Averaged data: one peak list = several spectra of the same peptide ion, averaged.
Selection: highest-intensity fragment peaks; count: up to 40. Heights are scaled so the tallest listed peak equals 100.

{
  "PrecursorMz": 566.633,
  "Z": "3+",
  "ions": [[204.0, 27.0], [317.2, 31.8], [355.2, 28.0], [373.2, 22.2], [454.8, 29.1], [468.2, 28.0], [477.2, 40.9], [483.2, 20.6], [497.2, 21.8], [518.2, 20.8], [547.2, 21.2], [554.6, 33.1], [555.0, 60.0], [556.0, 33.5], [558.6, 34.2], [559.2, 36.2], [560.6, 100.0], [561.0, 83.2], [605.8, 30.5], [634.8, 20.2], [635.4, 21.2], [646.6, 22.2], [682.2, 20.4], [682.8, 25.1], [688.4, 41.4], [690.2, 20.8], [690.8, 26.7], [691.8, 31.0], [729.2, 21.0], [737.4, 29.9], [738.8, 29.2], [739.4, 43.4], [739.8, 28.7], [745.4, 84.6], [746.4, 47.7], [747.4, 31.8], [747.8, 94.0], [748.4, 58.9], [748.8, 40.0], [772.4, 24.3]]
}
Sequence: QILSFGSGYGGNSLLGK [high]
Mods: none; Residues the ladder does not order: Q1-I2, S4-S7, G11-S13, G16-K17
Peak labels: y(2) (204.0), y(3) (317.2), y(7) (688.4), y(8) (745.4), y(8)²⁺ (373.2), y(9)²⁺ (454.8), y(10)²⁺ (483.2), y(15)²⁺ (729.2), b(3) (355.2), b(9)²⁺ (477.2), b(13)²⁺ (634.8), b(14)²⁺ (691.8), b(15)²⁺ (747.8), b(8)-H2O (772.4), b(9)-H2O²⁺ (468.2), parent-H2O³⁺ (560.6), y(8) iso1 (746.4)

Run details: Organism of origin: Danio rerio. Spectra were acquired by CID fragmentation. Fragment tolerance: 0.5 m/z.